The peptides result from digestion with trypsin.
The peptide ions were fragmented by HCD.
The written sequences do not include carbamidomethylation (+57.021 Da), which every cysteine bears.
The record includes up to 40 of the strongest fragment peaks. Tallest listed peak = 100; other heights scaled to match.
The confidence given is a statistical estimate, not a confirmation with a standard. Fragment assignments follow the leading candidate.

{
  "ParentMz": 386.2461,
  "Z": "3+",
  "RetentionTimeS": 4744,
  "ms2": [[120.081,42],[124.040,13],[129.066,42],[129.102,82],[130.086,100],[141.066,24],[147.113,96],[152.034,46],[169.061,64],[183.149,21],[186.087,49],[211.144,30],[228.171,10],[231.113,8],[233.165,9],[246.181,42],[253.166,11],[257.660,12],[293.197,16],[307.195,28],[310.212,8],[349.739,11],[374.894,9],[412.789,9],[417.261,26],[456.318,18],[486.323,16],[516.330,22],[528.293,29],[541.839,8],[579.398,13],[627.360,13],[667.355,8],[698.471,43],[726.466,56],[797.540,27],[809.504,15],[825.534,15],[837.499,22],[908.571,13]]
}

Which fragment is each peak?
{"y1-NH3": 130.086, "y1": 147.113, "y1-H2O": 129.102, "b2-NH3": 169.061, "b2": 186.087, "y2": 246.181, "imm F": 120.081, "int. FLR": 417.261, "int. FLRV": 516.330, "y4": 456.318, "y8 2+": 486.323, "y2-H2O": 228.171, "y7 2+": 412.789, "y9-NH3 2+": 541.839, "int. VPL": 310.212}

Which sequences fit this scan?
GQFLRVPLVK
Estimated confidence: 99%